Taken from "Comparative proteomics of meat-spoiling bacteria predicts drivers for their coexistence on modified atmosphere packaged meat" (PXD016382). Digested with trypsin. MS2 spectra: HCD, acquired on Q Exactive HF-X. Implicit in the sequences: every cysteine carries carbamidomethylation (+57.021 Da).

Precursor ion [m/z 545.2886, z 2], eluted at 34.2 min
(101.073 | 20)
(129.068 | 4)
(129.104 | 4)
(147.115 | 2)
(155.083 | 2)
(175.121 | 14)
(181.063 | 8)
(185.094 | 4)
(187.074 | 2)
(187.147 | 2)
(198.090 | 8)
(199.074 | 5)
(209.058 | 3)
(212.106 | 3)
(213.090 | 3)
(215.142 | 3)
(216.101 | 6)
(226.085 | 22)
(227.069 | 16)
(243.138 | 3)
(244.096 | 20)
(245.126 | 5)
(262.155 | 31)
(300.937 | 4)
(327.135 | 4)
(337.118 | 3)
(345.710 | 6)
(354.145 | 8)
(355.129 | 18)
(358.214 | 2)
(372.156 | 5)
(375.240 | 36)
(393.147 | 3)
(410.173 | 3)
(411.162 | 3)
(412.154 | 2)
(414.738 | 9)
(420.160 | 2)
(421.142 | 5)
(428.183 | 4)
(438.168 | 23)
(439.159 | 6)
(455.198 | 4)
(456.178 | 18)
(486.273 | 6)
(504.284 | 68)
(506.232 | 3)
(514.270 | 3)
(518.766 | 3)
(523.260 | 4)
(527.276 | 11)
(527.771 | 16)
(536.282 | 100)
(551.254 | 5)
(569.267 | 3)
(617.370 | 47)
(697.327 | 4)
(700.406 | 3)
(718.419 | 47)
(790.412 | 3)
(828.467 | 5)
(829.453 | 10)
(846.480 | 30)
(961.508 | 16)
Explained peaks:
  175.12 y1
  262.16 y2
  375.24 y3
  504.28 y4
  617.37 y5
  718.42 y6
  846.48 y7
  961.51 y8
  244.10 b2
  372.16 b3
  245.13 y2-NH3
  358.21 y3-NH3
  486.27 y4-H2O
  700.41 y6-H2O
  828.47 y7-H2O
  829.45 y7-NH3
  414.74 y7-H2O 2+
  226.09 b2-H2O
  227.07 b2-NH3
  354.15 b3-H2O
  355.13 b3-NH3
  455.20 b4-H2O
  456.18 b4-NH3
  569.27 b5-NH3
  697.33 b6-H2O
  101.07 a1
  216.10 a2
  536.28 precursor-H2O 2+
  187.15 internal TL-CO
  215.14 internal TL
  243.14 internal LE
Interpretation: QDQTLEISR
Chance of being right: 99%
Competing matches: none
Mass error: +15.1 ppm; Bonds covered: 8 of 8; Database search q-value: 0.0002; Protein: Iron-containing alcohol dehydrogenase (RAK27_15485, A0AAW9K951); Taxon: Carnobacterium maltaromaticum; Order taken from the database: none